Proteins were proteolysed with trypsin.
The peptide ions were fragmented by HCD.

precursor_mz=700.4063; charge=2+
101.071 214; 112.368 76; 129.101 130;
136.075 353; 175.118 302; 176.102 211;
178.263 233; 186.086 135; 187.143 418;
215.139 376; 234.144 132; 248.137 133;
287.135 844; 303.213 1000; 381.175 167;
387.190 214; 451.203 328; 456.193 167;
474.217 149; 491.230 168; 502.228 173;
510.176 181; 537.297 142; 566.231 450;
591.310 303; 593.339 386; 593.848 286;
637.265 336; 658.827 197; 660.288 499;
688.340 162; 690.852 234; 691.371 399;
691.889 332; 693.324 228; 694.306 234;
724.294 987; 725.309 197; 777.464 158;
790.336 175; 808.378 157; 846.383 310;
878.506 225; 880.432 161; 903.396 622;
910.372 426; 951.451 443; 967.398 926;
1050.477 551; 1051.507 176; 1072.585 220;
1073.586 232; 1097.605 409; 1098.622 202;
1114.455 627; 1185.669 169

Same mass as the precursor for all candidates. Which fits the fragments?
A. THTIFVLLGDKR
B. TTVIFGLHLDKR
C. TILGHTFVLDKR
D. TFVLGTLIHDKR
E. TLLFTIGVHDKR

Candidate C.

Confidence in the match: high, 99%
What each peak is:
- y1, 175.118
- a2, 187.143
- b2, 215.139
- y2, 303.213
- y10²⁺, 593.339
- parent-NH3²⁺, 691.889
- y6, 777.464
- y7, 878.506
- y9, 1072.585
- y9+i, 1073.586
- b10, 1097.605
- y10, 1185.669